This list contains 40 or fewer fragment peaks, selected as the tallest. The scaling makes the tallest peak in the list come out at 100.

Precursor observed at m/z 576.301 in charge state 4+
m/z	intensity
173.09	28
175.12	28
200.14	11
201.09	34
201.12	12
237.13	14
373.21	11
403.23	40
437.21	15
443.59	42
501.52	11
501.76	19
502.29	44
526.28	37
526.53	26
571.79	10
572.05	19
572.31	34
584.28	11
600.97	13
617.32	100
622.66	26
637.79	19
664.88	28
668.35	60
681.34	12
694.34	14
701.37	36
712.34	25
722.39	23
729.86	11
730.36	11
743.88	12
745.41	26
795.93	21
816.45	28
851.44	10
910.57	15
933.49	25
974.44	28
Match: AEVHFQFDGKDLVAKDVLDR (prob. 99%)
PTMs: none
Calculated monoisotopic mass: 2301.1753 Da
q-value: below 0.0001
Neutral mass: 2301.175 Da
Residues whose order the peaks leave open: A1-E2, G9-K10, L18-D19
Explained peaks:
173.09	28	a2
175.12	28	y1
200.14	11	internal AK
201.09	34	b2
201.12	12	unknown
237.13	14	internal VH
373.21	11	y6++
403.23	40	y3
437.21	15	b4
443.59	42	y12+++
501.52	11	y17++++
501.76	19	y17++++ M+1
502.29	44	y4
526.28	37	y18++++
526.53	26	y18++++ M+1
571.79	10	p-H2O++++
572.05	19	p-NH3++++
572.31	34	y10++
584.28	11	b5
600.97	13	b16+++
617.32	100	y5
622.66	26	y16+++
637.79	19	b11++
664.88	28	y12++
668.35	60	y17+++
681.34	12	unknown
694.34	14	b12++
701.37	36	y18+++
712.34	25	b6
722.39	23	y13++
729.86	11	unknown
730.36	11	unknown
743.88	12	b13++
745.41	26	y6
795.93	21	y14++
816.45	28	y7
851.44	10	y15-NH3++
910.57	15	unknown
933.49	25	y16++
974.44	28	b8

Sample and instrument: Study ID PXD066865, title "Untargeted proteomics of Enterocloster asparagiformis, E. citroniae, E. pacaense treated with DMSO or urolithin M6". The digest was prepared with trypsin. Acquisition was done on Orbitrap Fusion.